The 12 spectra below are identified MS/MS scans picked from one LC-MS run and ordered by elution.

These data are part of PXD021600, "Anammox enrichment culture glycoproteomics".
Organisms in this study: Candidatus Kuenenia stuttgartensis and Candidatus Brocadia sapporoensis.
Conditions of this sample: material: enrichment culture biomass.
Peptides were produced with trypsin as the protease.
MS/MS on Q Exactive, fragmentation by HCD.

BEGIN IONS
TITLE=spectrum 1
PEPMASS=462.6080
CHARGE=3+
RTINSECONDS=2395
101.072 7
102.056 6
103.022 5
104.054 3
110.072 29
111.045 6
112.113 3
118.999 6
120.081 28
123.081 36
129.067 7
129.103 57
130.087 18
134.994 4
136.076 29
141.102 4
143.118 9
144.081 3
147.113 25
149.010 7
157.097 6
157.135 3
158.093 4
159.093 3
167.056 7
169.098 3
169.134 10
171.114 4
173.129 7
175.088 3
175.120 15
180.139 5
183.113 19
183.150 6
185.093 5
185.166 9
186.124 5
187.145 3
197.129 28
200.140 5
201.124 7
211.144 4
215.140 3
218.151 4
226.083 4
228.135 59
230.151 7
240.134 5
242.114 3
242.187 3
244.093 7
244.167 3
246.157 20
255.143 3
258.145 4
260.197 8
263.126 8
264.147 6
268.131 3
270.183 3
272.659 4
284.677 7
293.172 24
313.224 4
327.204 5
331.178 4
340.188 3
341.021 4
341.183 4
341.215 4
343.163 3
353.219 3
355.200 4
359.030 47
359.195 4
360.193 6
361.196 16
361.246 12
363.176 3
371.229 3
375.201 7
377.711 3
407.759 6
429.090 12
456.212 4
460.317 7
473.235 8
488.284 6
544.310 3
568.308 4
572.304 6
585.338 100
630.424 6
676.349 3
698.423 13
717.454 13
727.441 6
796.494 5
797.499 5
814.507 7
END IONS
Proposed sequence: TKENVPSGIVTLK
Probability: 90%
Calculated mass: 1384.7926 Da | Bond coverage: 10 of 12 | Protein's organism: Kuenenia stuttgartiensis | Measured neutral mass: 1384.802 Da
Interpreted peaks:
y1-H2O: 129.10
y1: 147.11
y1-NH3: 130.09
y7: 717.45
y3: 361.25
y2: 260.20
b4: 473.24
y8: 814.51
b2: 230.15
y4: 460.32
y8++: 407.76
y6: 630.42
b5: 572.30
immonium E: 102.06
y8-H2O: 796.49
b3-H2O: 341.18
b3: 359.20
b4-NH3: 456.21
a5: 544.31
y2-H2O: 242.19
Further peaks fit a co-eluting peptide: GAVIPLEAR/2 at m/z 463.28, with b2 129.07, y1 175.12, b3 228.14, y2 246.16, y3 375.20, y4 488.28, y5 585.34, y6 698.42

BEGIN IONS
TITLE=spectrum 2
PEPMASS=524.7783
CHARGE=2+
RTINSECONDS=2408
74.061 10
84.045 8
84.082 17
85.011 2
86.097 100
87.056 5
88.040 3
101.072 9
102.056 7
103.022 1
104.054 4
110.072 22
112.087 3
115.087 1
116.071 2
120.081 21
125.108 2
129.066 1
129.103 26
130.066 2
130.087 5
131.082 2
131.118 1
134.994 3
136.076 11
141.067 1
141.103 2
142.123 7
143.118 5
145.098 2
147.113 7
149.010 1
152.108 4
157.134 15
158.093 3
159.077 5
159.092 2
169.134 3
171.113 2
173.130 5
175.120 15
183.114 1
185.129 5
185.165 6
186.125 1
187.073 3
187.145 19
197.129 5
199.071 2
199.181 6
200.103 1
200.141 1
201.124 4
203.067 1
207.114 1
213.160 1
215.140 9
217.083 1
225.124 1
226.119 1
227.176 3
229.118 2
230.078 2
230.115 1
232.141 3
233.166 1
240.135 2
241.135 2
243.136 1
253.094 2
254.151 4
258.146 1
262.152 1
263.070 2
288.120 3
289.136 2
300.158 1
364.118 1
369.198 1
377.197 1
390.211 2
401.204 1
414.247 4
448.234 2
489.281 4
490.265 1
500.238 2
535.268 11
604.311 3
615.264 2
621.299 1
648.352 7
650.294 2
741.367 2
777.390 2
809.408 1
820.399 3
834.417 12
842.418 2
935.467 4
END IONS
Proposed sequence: LTGEISAAMR
Probability: 99%
Calculated mass: 1047.5383 Da | Bond coverage: 8 of 9 | Protein's organism: Kuenenia stuttgartiensis | Measured neutral mass: 1047.542 Da
Interpreted peaks:
immonium L/I: 86.10
a2: 187.15
y1: 175.12
y8: 834.42
y5: 535.27
immonium T: 74.06
b2: 215.14
immonium E-H2O: 84.05
immonium E: 102.06
y6: 648.35
b2-H2O: 197.13
y9: 935.47
immonium M: 104.05
b3-H2O: 254.15
int. TGE: 288.12
y1-NH3: 158.09
immonium R-NH3: 112.09
y4: 448.23
y2-NH3: 289.14
y7: 777.39
b4: 401.20
y3: 377.20
int. GEI: 300.16
int. SAA: 230.12
Further peaks fit a co-eluting peptide: ALFSDAQTHDVGTGR/3 at m/z 525.59, with b2 185.13, y2 232.14, y4 390.21, y5 489.28, y6 604.31, y7 741.37, y8 842.42

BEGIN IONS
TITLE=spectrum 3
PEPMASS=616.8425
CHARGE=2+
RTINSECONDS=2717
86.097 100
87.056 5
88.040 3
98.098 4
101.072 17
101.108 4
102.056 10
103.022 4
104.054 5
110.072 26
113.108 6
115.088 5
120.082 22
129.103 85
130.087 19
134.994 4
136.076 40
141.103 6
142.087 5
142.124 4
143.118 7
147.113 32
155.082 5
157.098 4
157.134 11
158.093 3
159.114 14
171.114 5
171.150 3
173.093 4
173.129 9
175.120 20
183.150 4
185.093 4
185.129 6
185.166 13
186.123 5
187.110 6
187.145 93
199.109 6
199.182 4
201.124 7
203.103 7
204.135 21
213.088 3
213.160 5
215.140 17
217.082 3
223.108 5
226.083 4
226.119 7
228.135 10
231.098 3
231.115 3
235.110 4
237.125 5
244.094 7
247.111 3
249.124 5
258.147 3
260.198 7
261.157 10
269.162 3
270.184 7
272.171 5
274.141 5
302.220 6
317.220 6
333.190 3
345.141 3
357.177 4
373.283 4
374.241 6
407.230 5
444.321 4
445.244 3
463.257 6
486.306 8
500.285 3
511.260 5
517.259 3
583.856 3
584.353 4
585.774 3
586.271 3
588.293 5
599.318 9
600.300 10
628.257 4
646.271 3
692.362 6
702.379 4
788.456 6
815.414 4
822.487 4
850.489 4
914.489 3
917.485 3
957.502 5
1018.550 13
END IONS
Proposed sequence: TITENETAILK
Probability: 99%
Calculated mass: 1231.6660 Da | Bond coverage: 6 of 10 | Measured neutral mass: 1231.670 Da
Interpreted peaks:
immonium L/I: 86.10
a2: 187.15
y1-H2O: 129.10
y1: 147.11
y1-NH3: 130.09
b2: 215.14
y9: 1018.55
immonium E: 102.06
y2: 260.20
y7: 788.46
immonium N: 87.06
y3: 373.28
y4: 444.32
immonium K: 101.11
int. TEN: 345.14

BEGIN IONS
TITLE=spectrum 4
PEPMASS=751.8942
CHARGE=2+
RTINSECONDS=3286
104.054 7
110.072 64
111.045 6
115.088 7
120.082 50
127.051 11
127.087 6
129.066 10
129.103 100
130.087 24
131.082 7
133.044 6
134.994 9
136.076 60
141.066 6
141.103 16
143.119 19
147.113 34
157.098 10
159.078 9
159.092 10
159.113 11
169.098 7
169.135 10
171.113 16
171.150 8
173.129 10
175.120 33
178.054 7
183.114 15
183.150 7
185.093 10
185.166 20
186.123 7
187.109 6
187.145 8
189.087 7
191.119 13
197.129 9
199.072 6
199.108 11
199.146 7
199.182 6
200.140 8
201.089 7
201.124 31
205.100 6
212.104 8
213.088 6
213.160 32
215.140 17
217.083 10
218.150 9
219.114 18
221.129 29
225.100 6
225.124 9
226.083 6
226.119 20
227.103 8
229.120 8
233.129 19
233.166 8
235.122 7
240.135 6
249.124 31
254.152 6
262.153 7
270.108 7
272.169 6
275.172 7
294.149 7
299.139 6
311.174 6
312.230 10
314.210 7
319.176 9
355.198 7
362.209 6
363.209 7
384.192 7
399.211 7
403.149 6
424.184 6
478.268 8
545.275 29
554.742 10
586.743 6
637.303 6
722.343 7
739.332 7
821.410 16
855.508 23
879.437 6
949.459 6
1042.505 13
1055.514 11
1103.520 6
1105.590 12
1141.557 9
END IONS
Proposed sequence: TFIVYELTHHSR
Probability: 99%
Calculated mass: 1501.7678 Da | Bond coverage: 7 of 11 | Protein's organism: Kuenenia stuttgartiensis | Measured neutral mass: 1501.774 Da
Interpreted peaks:
immonium H: 110.07
immonium Y: 136.08
immonium F: 120.08
y1: 175.12
b2: 249.12
a2: 221.13
y8: 1042.51
y9: 1141.56
y3: 399.21
y2: 262.15
y7: 879.44
b3: 362.21

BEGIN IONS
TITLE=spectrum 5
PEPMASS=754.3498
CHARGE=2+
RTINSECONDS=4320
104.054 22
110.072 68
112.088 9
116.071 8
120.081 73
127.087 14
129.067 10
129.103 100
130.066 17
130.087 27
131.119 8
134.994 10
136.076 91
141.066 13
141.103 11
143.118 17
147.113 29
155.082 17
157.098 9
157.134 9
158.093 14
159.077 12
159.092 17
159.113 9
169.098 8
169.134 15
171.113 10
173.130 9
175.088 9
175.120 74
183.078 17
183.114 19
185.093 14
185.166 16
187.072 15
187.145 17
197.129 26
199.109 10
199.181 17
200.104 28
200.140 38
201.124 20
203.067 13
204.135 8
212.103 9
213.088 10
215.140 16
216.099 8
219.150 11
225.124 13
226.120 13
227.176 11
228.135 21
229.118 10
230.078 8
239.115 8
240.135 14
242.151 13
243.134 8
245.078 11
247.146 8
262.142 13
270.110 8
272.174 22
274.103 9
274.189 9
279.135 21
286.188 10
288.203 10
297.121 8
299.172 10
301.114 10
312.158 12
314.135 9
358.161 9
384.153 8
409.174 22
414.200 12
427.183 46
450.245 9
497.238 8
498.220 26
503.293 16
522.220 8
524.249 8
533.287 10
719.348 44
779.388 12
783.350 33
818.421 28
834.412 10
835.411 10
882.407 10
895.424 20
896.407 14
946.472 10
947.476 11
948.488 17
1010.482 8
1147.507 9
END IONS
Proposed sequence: [-17.0265]-QLSDAQVGEM[+15.9949]FQR
Probability: 99%
Calculated mass: 1506.6773 Da | Bond coverage: 8 of 12 | Protein's organism: Kuenenia stuttgartiensis | Measured neutral mass: 1506.685 Da
Interpreted peaks:
y1: 175.12
immonium F: 120.08
b4: 427.18
y6-CH4SO: 719.35
y6: 783.35
y7-CH4SO: 818.42
a2: 197.13
b5: 498.22
immonium M: 104.05
b4-H2O: 409.17
y1-NH3: 158.09
b2: 225.12
int. DAQV: 414.20
b3: 312.16
y8-CH4SO 13C: 947.48
y8-CH4SO: 946.47
y7: 882.41
int. AQV: 299.17
y4-CH4SO: 533.29
immonium R-NH3: 112.09
int. SDA: 274.10
y3: 450.25
y8: 1010.48

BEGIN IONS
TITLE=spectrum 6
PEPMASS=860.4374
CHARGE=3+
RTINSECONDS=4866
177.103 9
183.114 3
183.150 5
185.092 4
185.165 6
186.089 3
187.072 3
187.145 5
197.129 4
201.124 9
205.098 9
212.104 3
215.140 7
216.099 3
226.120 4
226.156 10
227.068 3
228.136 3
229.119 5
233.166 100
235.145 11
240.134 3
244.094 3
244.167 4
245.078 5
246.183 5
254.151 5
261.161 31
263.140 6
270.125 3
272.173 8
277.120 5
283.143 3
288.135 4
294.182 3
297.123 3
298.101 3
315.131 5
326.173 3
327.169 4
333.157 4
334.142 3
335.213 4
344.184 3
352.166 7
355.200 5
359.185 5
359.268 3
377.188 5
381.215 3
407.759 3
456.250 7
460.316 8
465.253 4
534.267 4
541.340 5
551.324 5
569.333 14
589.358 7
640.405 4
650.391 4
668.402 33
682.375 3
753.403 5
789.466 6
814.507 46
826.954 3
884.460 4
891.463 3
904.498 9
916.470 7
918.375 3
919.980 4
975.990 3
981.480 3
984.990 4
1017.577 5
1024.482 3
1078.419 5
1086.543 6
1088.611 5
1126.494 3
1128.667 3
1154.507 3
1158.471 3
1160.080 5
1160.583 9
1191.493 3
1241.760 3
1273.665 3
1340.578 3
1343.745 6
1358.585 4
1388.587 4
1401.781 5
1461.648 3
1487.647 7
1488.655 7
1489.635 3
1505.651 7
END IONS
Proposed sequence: FIFGFEADNHC[+57.0215]INTVPKETLVK
Probability: 99%
Calculated mass: 2578.2890 Da | Bond coverage: 14 of 21 | Protein's organism: Kuenenia stuttgartiensis | Measured neutral mass: 2578.290 Da
Interpreted peaks:
a2: 233.17
y7: 814.51
int. PKETLV: 668.40
b2: 261.16
int. PKETL: 569.33
y20++ 13C: 1160.58
y4: 460.32
int. FGF: 352.17
int. PKET: 456.25
y5: 589.36
y19++: 1086.54
y12: 1401.78
y2: 246.18
y20++: 1160.08
int. PKE: 355.20
y16++: 919.98
b4: 465.25
y15++: 884.46
y14++: 826.95
int. ETL: 344.18
y3: 359.27
y11: 1241.76
y10: 1128.67
y7++: 407.76
int. GFE: 334.14
y17-NH3++: 975.99
int. ETL-H2O: 326.17

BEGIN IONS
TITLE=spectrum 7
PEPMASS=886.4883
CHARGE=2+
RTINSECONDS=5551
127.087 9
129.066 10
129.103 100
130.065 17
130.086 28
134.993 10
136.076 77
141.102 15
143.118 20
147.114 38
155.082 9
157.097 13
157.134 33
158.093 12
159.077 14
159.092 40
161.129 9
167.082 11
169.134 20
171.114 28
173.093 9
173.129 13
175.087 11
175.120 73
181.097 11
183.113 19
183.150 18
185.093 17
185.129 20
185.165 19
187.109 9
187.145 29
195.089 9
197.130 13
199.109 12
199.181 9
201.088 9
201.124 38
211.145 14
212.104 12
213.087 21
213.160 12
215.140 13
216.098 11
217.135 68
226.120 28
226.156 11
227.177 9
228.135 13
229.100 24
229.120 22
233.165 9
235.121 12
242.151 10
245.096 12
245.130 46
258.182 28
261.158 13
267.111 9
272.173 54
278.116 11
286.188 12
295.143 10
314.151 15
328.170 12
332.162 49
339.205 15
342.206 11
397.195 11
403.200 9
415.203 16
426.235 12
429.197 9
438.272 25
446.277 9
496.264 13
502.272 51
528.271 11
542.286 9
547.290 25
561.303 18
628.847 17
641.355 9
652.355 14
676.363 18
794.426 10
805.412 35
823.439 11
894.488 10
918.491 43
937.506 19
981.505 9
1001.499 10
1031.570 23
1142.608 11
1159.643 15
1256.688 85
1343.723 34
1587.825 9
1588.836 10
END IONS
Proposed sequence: ALPFSPQLIETEATVR
Probability: 99%
Calculated mass: 1770.9516 Da | Bond coverage: 10 of 15 | Protein's organism: Kuenenia stuttgartiensis | Measured neutral mass: 1770.962 Da
Interpreted peaks:
y11: 1256.69
y1: 175.12
int. PFS: 332.16
y8: 918.49
y7: 805.41
y12: 1343.72
a2: 157.13
y9: 1031.57
b2: 185.13
y6: 676.36
y11++: 628.85
int. PQL: 339.21
int. PFS-H2O: 314.15
y10: 1159.64
y1-NH3: 158.09
int. SPQL: 426.24
y10-NH3: 1142.61
y14 13C: 1588.84
y14++: 794.43
y14: 1587.83
y4: 446.28

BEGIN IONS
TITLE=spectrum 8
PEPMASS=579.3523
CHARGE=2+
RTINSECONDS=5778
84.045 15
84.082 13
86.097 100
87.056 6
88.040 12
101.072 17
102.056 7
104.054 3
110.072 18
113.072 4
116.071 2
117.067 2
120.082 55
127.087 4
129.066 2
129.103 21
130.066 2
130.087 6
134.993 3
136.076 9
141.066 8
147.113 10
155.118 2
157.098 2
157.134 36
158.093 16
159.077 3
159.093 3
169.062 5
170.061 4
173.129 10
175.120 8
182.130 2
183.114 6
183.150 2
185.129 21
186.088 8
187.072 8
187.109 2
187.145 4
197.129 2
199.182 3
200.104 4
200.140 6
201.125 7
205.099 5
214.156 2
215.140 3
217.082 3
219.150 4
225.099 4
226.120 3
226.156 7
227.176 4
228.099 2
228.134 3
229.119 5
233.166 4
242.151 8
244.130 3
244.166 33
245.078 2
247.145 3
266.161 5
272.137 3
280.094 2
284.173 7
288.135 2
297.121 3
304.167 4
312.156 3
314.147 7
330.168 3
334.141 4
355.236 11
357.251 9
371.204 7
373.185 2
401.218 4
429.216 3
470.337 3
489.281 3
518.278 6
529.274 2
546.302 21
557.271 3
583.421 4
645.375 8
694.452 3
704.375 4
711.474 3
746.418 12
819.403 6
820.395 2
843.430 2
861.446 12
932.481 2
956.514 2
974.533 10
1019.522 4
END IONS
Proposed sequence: EGFLQIILPK
Probability: 99%
Calculated mass: 1156.6856 Da | Bond coverage: 8 of 9 | Protein's organism: Kuenenia stuttgartiensis | Measured neutral mass: 1156.690 Da
Interpreted peaks:
immonium L/I: 86.10
immonium F: 120.08
y2: 244.17
y1-H2O: 129.10
immonium Q: 101.07
immonium E-H2O: 84.05
immonium K-NH3: 84.08
int. LQI: 355.24
y1: 147.11
y3: 357.25
b2: 187.07
y2-H2O: 226.16
a1: 102.06
y1-NH3: 130.09
b2-H2O: 169.06
y5: 583.42
b3: 334.14
y4: 470.34
b4-H2O: 429.22
y6: 711.47
a2: 159.08
y6-NH3: 694.45
b5-H2O: 557.27

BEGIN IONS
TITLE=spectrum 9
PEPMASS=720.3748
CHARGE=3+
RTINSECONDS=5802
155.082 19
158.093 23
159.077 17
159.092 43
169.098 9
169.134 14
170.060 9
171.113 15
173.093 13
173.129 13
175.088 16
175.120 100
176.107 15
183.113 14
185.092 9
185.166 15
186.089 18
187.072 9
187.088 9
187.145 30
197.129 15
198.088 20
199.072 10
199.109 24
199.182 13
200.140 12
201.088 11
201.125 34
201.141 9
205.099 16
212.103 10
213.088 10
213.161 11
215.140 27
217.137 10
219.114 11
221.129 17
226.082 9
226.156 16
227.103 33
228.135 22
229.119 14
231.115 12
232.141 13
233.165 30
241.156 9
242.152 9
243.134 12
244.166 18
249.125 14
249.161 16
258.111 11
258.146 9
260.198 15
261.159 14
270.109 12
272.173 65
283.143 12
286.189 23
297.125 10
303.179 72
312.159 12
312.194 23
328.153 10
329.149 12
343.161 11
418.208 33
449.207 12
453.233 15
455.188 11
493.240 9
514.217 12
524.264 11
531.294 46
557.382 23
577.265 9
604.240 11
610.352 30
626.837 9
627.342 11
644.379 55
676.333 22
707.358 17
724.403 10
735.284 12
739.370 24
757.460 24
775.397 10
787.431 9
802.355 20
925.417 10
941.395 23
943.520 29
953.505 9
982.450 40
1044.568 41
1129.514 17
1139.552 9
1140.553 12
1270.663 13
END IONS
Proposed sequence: FTAEQVVNPETGEILLDAGR
Probability: 99%
Calculated mass: 2158.0906 Da | Bond coverage: 15 of 19 | Protein's organism: Kuenenia stuttgartiensis | Measured neutral mass: 2158.103 Da
Interpreted peaks:
y1: 175.12
y3: 303.18
y6: 644.38
y5: 531.29
y10: 1044.57
y4: 418.21
y9: 943.52
y7: 757.46
y1-NH3: 158.09
b6: 676.33
a2: 221.13
b2: 249.13
y12: 1270.66
y2: 232.14
b2-H2O: 231.12
int. PETGE: 514.22
int. AEQ: 329.15
b4: 449.21
y6-NH3: 627.34
int. PET: 328.15
b7: 775.40
y12-H2O++: 626.84
b5: 577.27
Further peaks fit a co-eluting peptide: MTEQNMINAFGGESQAFMR/3 at m/z 721.32, with y3 453.23, y4 524.26, b5 604.24, b6 735.28, y9 982.45, y10 1129.51

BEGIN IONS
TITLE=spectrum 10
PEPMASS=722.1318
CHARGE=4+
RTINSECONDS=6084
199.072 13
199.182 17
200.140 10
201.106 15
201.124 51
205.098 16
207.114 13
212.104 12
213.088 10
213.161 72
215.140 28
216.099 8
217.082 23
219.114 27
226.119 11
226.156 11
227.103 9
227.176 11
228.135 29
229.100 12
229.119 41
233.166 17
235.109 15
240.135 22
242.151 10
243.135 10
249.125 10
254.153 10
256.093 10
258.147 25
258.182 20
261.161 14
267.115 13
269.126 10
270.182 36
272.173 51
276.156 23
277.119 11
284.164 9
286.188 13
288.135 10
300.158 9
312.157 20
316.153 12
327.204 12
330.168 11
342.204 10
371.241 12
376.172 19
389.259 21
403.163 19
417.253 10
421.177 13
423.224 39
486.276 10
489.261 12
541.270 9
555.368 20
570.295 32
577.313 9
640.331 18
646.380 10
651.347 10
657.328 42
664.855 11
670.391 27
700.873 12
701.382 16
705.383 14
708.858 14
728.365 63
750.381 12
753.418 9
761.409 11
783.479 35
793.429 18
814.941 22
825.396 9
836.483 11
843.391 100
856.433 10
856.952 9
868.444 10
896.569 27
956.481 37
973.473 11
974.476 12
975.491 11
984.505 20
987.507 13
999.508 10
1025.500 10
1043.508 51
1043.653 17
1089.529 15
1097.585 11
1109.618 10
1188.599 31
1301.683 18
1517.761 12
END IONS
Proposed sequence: IVGFSEKPKDEAVIDTLSLDASFFEK
Probability: 99%
Calculated mass: 2884.4746 Da | Bond coverage: 15 of 25 | Protein's organism: Kuenenia stuttgartiensis | Measured neutral mass: 2884.498 Da
Interpreted peaks:
y7: 843.39
b2: 213.16
y6: 728.37
y9: 1043.51
y5: 657.33
y3: 423.22
y8: 956.48
b3: 270.18
y4: 570.30
y2-H2O: 258.15
y2: 276.16
b15++: 814.94
a4: 389.26
int. IDT-H2O: 312.16
int. PKDEAV: 640.33
b12: 1301.68
int. GFSE: 421.18
int. SLD: 316.15
b13++: 700.87
int. IDT: 330.17
b5-H2O: 486.28
y9-H2O: 1025.50
b12++: 651.35
b4: 417.25
int. EAV: 300.16
b16+++: 577.31
b16-NH3++: 856.95

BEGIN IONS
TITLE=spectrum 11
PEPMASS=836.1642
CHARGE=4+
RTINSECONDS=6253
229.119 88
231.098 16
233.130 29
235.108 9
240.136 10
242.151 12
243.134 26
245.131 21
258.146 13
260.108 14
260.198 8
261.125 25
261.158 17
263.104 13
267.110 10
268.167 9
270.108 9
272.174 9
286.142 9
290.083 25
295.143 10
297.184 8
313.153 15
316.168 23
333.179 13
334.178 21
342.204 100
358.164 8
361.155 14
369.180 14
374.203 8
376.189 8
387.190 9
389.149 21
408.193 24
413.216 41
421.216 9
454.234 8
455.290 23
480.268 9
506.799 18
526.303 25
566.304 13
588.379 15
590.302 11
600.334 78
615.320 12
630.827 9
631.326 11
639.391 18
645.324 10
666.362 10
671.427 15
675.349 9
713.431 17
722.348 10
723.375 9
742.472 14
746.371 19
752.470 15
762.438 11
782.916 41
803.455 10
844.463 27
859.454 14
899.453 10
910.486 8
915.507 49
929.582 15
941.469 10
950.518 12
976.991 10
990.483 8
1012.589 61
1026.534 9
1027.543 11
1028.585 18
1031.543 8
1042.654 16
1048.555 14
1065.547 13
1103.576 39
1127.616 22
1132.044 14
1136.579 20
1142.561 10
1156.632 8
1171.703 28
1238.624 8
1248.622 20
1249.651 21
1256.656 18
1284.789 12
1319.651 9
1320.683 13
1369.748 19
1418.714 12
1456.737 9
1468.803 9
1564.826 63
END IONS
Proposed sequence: GYLSPYFVTNPNTMQC[+57.0215]VLEDPYLLIHEK
Probability: 90%
Calculated mass: 3340.6148 Da | Bond coverage: 12 of 27 | Measured neutral mass: 3340.628 Da
Interpreted peaks:
y8: 1012.59
y3: 413.22
y4: 526.30
b3-H2O: 316.17
y9: 1127.62
b3: 334.18
y21-H2O++: 1248.62
y11: 1369.75
y5: 639.39
y8++: 506.80
y10: 1256.66
y6: 752.47
y2-H2O: 258.15
b10: 1142.56
b4: 421.22
y12: 1468.80
Further peaks fit a co-eluting peptide: LQGHVNINTATEAQLAMLPGIGEK/3 at m/z 835.78, with b2 242.15, y3 333.18, y8 844.46, y9 915.51, y10 1028.59, b10 1048.56

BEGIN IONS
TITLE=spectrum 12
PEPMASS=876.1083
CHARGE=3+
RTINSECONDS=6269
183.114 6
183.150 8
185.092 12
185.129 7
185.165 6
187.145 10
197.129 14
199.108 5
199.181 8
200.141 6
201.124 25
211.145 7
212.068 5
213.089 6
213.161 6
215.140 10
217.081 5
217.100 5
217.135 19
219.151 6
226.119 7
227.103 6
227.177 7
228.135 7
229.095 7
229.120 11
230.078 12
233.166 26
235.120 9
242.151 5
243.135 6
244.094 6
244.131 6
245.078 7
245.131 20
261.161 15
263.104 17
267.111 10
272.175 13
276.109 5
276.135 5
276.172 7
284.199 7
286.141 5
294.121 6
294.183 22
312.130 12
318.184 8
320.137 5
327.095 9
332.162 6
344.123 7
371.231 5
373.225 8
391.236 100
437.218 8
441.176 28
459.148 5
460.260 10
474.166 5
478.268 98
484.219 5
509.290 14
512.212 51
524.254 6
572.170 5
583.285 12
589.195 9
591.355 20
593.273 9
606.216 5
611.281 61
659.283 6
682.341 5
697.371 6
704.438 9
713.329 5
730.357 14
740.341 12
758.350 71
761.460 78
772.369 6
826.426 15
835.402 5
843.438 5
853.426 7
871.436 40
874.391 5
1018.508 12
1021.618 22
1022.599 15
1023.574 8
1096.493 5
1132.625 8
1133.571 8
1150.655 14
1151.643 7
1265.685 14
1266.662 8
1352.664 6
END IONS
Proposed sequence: SSHEAVFIFDNNDEFLGLISPFK
Probability: 90%
Calculated mass: 2625.2751 Da | Bond coverage: 16 of 22 | Measured neutral mass: 2625.303 Da
Interpreted peaks:
y3: 391.24
y4: 478.27
y7: 761.46
b7: 758.35
b6: 611.28
b5: 512.21
b8: 871.44
b4: 441.18
int. FI-CO: 233.17
int. IS: 201.12
y9: 1021.62
y2: 294.18
y5: 591.36
int. PF: 245.13
int. PF-CO: 217.14
int. FD: 263.10
int. FI: 261.16
y10: 1150.66
y11: 1265.69
a7: 730.36
a6: 583.29
int. DN: 230.08
int. SP: 185.09
b9: 1018.51
b3: 312.13
b7-H2O: 740.34
int. HE: 267.11
y4-H2O: 460.26
b6-H2O: 593.27
y6: 704.44
int. HEAV: 437.22
y3-H2O: 373.23
int. AVF: 318.18
int. LI-CO: 199.18
b8-H2O: 853.43
y2-H2O: 276.17
int. LI: 227.18
int. NN: 229.10
int. DE: 245.08
int. DNN: 344.12
int. LGL: 284.20
int. IS-H2O: 183.11
b3-H2O: 294.12
int. SPF: 332.16
a8: 843.44
a5: 484.22
int. GLIS: 371.23
int. DE-CO: 217.08
int. DNND: 459.15